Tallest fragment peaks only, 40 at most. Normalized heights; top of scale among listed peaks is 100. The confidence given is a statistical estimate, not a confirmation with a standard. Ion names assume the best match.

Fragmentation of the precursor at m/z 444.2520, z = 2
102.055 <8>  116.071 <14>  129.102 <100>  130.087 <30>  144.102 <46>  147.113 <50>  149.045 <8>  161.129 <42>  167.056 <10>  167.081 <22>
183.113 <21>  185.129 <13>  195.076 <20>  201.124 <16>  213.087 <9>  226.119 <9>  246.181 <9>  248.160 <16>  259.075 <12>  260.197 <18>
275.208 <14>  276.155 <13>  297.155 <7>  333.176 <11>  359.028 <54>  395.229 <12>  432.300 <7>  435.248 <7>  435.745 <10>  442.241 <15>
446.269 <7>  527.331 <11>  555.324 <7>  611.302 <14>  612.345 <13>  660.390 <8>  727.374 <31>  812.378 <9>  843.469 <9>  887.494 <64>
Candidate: unknown

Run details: Derived from Bacillus subtilis subsp. subtilis str. 168. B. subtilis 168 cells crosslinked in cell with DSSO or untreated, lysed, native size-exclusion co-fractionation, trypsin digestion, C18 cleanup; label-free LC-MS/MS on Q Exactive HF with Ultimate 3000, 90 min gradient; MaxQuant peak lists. Sample details: strain: 168. The protein sample was treated with trypsin for digestion.